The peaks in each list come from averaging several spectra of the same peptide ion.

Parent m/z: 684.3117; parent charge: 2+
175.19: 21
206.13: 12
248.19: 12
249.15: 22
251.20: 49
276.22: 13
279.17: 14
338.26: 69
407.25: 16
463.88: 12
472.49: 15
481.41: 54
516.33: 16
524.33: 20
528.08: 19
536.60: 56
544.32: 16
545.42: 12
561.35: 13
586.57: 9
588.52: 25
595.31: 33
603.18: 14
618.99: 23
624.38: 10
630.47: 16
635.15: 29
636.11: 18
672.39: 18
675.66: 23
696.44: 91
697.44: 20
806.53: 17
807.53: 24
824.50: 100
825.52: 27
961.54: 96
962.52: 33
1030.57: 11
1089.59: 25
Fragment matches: 175.19 y1; 251.20 a2; 279.17 b2; 338.26 y2; 407.25 b3; 472.49 y8-H2O++; 481.41 y8++; 516.33 a4; 524.33 y4; 544.32 b4; 595.31 y5; 618.99 y10++; 672.39 b5; 675.66 p-H2O++; 696.44 y6; 697.44 y6 13C; 806.53 y7-H2O; 807.53 y7-NH3; 824.50 y7; 825.52 y7 13C; 961.54 y8; 962.52 y8 13C; 1030.57 b9; 1089.59 y9
Sequences that fit: {"MFQHQTAGEYR": "99%"}
Calculated monoisotopic mass: 1366.6088 Da
Bond coverage: 9 of 10

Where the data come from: Taxon: Zea mays. Peptide fragmentation: HCD. Fragment tolerance: 0.5 m/z.